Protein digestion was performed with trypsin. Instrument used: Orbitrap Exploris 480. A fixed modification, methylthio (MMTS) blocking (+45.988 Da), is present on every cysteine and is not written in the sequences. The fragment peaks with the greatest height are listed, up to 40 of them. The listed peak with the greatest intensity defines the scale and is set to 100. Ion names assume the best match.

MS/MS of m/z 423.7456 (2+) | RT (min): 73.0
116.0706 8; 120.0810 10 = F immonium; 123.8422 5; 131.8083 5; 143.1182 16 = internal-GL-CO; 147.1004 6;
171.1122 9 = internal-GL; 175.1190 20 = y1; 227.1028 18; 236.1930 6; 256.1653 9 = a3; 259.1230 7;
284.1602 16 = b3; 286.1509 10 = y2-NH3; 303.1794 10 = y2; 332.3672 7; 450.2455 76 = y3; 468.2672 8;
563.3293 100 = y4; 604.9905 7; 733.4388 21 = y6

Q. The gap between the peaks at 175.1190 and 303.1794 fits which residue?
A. A residue mass of 128.0586, that of glutamine (Q), matches the observed gap of 128.0604.

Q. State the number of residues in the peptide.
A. Peptide length = 7 residues.

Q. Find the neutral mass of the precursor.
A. Mass (neutral) 845.477 Da, computed as (m/z − 1.00728) × 2.

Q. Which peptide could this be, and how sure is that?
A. [Acetyl]-AGLLFQR
Assignment confidence: 0.99

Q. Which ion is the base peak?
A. At m/z 563.3293: y4, corresponding to the last 4 residues (LFQR), charge 1+.

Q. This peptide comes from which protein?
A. Transmembrane protein 256 (AOXY_G29734, A0AAD8CMQ4, Acipenser oxyrinchus), residues 2 to 8.

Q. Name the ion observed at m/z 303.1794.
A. m/z 303.1794 is labelled y2, which refers to the last 2 residues (QR), charge 1+.

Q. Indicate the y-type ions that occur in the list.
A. y1, y2, y3, y4 and y6.